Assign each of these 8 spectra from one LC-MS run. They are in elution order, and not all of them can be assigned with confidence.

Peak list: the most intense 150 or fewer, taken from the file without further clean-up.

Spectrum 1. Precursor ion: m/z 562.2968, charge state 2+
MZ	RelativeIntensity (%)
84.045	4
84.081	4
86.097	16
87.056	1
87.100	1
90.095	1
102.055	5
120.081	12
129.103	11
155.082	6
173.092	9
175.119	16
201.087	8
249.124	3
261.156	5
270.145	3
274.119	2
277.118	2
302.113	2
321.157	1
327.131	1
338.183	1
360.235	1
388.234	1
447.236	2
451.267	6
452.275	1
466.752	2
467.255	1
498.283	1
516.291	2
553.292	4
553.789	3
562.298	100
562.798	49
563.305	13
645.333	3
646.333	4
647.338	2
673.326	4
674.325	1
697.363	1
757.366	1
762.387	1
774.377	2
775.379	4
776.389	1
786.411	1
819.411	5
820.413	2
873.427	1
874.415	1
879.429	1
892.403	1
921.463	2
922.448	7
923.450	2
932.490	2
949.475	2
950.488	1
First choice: SSLGGRDLYR (0.70); or something else (0.30)
Ions assigned:
* 562.30 = precursor++
* 562.80 = precursor++ iso1
* 86.10 = imm(L/I)
* 175.12 = y1
* 563.31 = precursor++ iso2
* 451.27 = y3
* 819.41 = y7-NH3
* 673.33 = b7
* 553.29 = precursor-H2O++
* 645.33 = a7
* 553.79 = precursor-H2O++ iso1
* 270.15 = b3-H2O
* 820.41 = y7-NH3 iso1
* 949.48 = b9
* 466.75 = y8-NH3++
* 932.49 = y8-NH3
* 674.33 = b7 iso1
* 762.39 = y6-NH3
* 467.26 = y8-NH3++ iso1
* 786.41 = b8
* 338.18 = y2
* 321.16 = y2-NH3
* 87.10 = imm(L/I) iso1

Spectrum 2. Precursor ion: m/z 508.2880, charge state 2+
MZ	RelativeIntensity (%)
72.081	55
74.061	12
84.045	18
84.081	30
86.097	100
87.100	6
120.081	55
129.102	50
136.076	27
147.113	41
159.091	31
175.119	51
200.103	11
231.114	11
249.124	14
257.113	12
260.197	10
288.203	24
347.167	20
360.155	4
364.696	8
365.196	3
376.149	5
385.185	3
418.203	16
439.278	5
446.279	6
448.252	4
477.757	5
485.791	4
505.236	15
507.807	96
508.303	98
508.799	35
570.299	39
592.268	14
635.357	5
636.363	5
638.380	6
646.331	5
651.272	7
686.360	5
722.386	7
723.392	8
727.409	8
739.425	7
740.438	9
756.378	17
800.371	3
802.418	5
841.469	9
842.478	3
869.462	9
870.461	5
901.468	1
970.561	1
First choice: RVAQDWLK (0.40); or something else (0.60)
Ions assigned:
* 86.10 = imm(L/I)
* 72.08 = imm(V)
* 129.10 = y1-H2O
* 147.11 = y1
* 570.30 = b5
* 159.09 = imm(W)
* 84.08 = imm(K-NH3)
* 84.05 = imm(Q-NH3)
* 756.38 = b6
* 260.20 = y2
* 869.46 = b7
* 841.47 = a7
* 446.28 = y3
* 87.10 = imm(L/I) iso1
* 870.46 = b7 iso1
* 842.48 = a7 iso1

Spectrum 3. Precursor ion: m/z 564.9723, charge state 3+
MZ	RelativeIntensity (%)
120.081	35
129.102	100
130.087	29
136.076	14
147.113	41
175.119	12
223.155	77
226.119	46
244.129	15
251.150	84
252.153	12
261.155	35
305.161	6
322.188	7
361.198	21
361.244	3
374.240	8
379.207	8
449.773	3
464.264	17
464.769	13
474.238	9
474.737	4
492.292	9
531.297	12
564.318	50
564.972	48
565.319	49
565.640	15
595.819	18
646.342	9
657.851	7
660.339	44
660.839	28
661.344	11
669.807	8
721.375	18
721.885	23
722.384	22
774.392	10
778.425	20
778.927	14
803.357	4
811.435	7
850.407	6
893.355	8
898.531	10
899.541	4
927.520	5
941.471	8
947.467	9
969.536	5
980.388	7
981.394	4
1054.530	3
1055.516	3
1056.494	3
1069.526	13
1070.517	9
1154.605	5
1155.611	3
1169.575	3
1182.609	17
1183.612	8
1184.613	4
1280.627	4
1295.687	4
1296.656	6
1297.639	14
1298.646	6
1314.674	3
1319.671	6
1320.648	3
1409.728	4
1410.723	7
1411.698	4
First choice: unidentified

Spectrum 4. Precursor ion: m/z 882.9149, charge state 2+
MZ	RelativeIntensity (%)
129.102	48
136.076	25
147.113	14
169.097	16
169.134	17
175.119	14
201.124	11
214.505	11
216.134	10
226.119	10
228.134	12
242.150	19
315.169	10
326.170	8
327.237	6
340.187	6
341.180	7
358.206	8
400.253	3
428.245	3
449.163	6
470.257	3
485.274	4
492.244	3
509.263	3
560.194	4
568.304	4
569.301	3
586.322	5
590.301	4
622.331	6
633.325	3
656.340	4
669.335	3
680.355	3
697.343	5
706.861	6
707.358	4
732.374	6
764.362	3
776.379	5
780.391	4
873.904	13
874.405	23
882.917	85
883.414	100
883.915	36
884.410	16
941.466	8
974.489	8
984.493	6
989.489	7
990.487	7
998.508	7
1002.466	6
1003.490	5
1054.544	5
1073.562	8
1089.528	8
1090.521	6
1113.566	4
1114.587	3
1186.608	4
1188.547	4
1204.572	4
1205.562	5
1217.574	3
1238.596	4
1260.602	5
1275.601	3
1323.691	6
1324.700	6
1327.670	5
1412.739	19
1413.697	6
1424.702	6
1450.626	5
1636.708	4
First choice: unknown

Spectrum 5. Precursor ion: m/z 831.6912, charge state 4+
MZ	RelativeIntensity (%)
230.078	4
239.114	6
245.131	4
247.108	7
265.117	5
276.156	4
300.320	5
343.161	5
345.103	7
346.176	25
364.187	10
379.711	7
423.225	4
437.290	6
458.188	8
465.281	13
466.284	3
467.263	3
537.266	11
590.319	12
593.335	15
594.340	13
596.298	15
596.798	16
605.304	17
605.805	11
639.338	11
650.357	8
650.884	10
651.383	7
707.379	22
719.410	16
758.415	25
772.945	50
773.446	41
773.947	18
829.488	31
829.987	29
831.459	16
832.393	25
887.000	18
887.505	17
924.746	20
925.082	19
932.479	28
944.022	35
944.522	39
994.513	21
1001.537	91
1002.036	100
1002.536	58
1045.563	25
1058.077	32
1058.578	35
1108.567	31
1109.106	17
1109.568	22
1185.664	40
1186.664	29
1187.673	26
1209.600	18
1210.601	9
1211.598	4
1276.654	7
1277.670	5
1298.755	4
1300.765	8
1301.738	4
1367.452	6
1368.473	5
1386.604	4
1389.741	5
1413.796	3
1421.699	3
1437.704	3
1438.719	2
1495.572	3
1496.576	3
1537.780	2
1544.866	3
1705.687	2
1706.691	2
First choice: IITHPNFNGNTLDNDIMLIK(+14.02)LSSPATLNSR (0.99)
Ions assigned:
* 1002.04 = y18++ iso1
* 1001.54 = y18++
* 1002.54 = y18++ iso2
* 772.95 = y14++
* 773.45 = y14++ iso1
* 944.52 = y17++ iso1
* 944.02 = y17++
* 1058.58 = y19++ iso1
* 1058.08 = y19++
* 829.49 = y15++
* 829.99 = y15++ iso1
* 932.48 = y9
* 758.42 = y7
* 1045.56 = y10
* 994.51 = b9
* 887.00 = y16++
* 773.95 = y14++ iso2
* 1209.60 = b11
* 605.30 = b11++
* 887.51 = y16++ iso1
* 596.80 = b11-H2O++ iso1
* 596.30 = b11-H2O++
* 465.28 = b4
* 605.81 = b11++ iso1
* 650.88 = y12++
* 1210.60 = b11 iso1
* 458.19 = internal LDND
* 1300.77 = y12
* 651.38 = y12++ iso1
* 379.71 = y7++
* 345.10 = internal DND
* 239.11 = internal TH
* 437.29 = a4
* 343.16 = internal LDN
* 230.08 = internal DN
* 423.23 = y8++
* 1211.60 = b11 iso2
* 245.13 = internal IM
* 466.28 = b4 iso1
* 1437.70 = b13
* 1438.72 = b13 iso1

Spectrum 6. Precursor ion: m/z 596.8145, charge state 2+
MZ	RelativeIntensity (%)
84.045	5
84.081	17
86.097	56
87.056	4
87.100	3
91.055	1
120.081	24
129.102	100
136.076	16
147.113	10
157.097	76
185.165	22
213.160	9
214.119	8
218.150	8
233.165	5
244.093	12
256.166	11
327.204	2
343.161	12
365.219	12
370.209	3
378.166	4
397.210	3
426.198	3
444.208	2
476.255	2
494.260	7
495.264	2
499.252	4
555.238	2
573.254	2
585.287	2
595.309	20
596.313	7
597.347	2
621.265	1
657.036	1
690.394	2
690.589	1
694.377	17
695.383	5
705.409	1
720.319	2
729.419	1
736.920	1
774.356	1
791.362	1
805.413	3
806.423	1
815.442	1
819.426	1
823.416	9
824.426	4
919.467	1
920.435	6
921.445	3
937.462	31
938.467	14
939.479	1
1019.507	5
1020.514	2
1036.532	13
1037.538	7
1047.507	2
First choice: unassigned

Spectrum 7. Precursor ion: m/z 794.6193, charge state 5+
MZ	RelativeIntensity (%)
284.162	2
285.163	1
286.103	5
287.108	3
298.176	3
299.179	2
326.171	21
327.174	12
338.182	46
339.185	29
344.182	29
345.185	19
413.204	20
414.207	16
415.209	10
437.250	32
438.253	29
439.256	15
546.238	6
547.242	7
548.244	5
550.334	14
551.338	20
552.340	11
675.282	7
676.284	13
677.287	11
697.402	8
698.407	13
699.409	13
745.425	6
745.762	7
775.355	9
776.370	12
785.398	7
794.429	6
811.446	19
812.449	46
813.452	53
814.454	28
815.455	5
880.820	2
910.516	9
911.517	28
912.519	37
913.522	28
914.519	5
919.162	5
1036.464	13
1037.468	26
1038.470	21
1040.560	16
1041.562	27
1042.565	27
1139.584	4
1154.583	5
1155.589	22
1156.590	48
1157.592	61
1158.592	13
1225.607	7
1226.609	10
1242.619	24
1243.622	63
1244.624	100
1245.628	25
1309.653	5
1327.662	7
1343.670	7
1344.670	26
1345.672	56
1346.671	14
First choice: unassigned

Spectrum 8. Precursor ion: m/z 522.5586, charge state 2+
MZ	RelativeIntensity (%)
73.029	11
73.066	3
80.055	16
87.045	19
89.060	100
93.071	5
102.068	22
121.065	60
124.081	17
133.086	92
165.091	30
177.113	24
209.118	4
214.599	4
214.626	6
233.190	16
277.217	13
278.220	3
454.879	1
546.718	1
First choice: no confident match

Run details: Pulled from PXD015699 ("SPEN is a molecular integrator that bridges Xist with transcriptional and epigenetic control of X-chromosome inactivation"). The sample analysed here came from Mus musculus. Sample details: material: nuclear extract; extract: GFP-trap immunoprecipitate. The peptides come from proteins digested with trypsin. Fragmentation by HCD; spectra measured on Q Exactive HF-X.